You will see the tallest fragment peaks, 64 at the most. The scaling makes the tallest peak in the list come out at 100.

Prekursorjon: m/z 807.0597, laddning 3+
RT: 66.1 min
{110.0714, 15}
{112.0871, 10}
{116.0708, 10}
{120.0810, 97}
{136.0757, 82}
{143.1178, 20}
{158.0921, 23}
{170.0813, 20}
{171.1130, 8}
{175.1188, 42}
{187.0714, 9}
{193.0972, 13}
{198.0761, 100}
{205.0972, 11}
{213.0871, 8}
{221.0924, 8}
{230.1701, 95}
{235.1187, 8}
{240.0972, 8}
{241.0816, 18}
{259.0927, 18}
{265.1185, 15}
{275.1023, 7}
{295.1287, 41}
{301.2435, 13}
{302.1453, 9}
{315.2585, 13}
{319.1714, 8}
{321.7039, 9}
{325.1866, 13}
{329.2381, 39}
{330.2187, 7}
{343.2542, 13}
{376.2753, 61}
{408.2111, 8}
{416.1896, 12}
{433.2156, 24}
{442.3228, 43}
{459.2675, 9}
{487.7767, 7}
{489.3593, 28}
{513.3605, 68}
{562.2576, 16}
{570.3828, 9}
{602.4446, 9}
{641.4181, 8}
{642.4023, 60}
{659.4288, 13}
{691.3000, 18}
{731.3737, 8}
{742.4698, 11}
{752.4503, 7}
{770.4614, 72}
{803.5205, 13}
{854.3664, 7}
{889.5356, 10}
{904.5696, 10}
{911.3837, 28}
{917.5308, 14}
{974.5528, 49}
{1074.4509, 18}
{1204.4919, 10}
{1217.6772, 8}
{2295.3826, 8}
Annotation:
175.1188: y1 +R
319.1714: y3 +GS
433.2156: y4 +N
562.2576: y5 +E
691.3000: y6 +E
854.3664: y7 +Y
911.3837: y8 +G
1074.4509: y9 +Y
329.2381: b1 +(+229.16)-V
442.3228: b2 +L
513.3605: b3 +A
642.4023: b4 +E
770.4614: b5 +Q
917.5308: b6 +F
974.5528: b7 +G
158.0921: y1-NH3
302.1453: y3-NH3
416.1896: y4-NH3
752.4503: b5-H2O
301.2435: a1
742.4698: a5
889.5356: a6
143.1178: internal-GI-CO
171.1130: internal-GI
193.0972: internal-YG-CO
205.0972: internal-FG
221.0924: internal-YG
241.0816: internal-EE-H2O
259.0927: internal-EE
112.0871: Imm-R-NH3
120.0810: Imm-F
136.0757: Imm-Y
230.1701: intact tag
Ranking:
1) (+229.16)-VLAEQFGIEEYGYEENGSR - near certain, 99%
Modifications: a TMT 6/10/11-plex tag on the N-terminus
Chemical formula: C104[13C]4H160N25[15N]O37
Calculated monoisotopic mass: 2418.1542 Da
Error: +1.3 ppm
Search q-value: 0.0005
From protein: Mitochondrial peripheral inner membrane protein (KIW84_051391, A0A9D4WPD0)
Organism: Pisum sativum

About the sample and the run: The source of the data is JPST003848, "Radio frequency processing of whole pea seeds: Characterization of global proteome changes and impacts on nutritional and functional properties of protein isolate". Sample: Lathyrus oleraceus subsp. oleraceus. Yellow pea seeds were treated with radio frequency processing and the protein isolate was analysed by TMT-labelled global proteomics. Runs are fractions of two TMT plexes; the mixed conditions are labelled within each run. The sample: material: seed protein isolate. Peptides were produced with trypsin as the protease. Recorded with HCD fragmentation (instrument: Q Exactive).